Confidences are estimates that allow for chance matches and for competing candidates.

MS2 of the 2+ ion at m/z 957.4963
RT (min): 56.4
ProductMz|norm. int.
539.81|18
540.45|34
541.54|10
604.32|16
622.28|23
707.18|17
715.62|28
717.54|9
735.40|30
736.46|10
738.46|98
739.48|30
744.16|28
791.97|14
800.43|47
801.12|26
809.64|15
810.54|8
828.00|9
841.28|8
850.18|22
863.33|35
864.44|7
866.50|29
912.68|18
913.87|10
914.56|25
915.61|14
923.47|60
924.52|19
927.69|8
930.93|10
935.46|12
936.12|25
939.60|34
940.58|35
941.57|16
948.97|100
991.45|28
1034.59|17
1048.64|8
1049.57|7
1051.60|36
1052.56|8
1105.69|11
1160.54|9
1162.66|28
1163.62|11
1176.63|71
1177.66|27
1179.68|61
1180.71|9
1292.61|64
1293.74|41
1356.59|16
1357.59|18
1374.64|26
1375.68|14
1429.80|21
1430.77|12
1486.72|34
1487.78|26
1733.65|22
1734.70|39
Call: TNVLGHLQQGGAPTPFDR(+6.02)
Conf.: 99%
Could also be: none in contention
Formula: C77[13C]6H130N26O26
Calculated mass: 1912.9851 Da
Precursor mass error: -3.7 ppm
Explained intensity: 74%
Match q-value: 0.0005
Organism: Mus musculus
Stretches of unproven order: T1-N2, P13-T14, P15-R18
Fragment assignments: {"540.45": "y4", "738.46": "y6 +PT", "809.64": "y7 +A", "866.50": "y8 +G", "923.47": "y9 +G", "1051.60": "y10 +Q", "1179.68": "y11 +Q", "1292.61": "y12 +L", "1429.80": "y13 +H", "715.62": "y13^2", "1486.72": "y14 +G", "744.16": "y14^2", "800.43": "y15^2 +L", "850.18": "y16^2 +V", "622.28": "b6", "735.40": "b7 +L", "863.33": "b8 +Q", "991.45": "b9 +Q", "1048.64": "b10 +G", "1105.69": "b11 +G", "1176.63": "b12 +A", "1374.64": "b14 +PT", "1034.59": "y10-NH3", "604.32": "b6-H2O", "717.54": "b7-H2O", "1356.59": "b14-H2O", "1357.59": "b14-NH3", "948.97": "precursor-H2O^2", "541.54": "y4 isotope", "736.46": "b7 isotope", "739.48": "y6 isotope", "810.54": "y7 isotope", "864.44": "b8 isotope", "924.52": "y9 isotope", "1052.56": "y10 isotope", "1177.66": "b12 isotope", "1180.71": "y11 isotope", "1293.74": "y12 isotope", "1375.68": "b14 isotope", "1430.77": "y13 isotope", "1487.78": "y14 isotope"}

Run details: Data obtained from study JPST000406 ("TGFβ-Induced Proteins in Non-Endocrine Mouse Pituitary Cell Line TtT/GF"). Sample species: Mus musculus. The proteins underwent trypsin digestion. Acquisition instrument: LTQ Orbitrap. Fragment m/z values are accurate only to about 0.5.